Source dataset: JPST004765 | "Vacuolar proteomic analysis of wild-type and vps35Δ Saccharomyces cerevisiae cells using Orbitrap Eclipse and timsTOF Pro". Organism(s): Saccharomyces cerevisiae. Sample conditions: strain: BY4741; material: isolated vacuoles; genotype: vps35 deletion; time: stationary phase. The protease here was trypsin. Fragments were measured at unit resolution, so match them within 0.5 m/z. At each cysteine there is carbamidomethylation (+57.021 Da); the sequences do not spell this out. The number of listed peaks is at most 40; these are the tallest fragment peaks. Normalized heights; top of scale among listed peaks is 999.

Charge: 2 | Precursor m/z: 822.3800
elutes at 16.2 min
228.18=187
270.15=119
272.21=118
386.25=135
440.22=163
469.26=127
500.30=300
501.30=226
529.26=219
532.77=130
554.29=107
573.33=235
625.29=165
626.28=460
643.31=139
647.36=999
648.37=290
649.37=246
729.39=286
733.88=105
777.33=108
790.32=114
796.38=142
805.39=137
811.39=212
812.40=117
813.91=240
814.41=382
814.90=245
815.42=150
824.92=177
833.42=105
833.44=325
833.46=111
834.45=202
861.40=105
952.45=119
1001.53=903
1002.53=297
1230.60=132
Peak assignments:
- y2 or a3, 272.21
- y3, 386.25
- y4, 500.30
- b5, 529.26
- b6-H2O, 625.29
- b6-NH3, 626.28
- b6, 643.31
- y5, 647.36
- y5 13C, 648.37
- y12++, 729.39
- b8, 811.39
- b8 13C, 812.40
- y6, 833.44
- y8, 1001.53
- y8 13C, 1002.53
- y10, 1230.60
Top hit: GELNDNPAWFNNPR
Match confidence: near certain, 99%
Modified residues: none
Formula: C72H102N22O23
Theoretical neutral mass: 1642.7488 Da
Error: -2.0 ppm
Intensity explained: 56%
Organism: Saccharomyces cerevisiae
Order taken from the database: G1-E2, L3-N4, P7-A8, N12-R14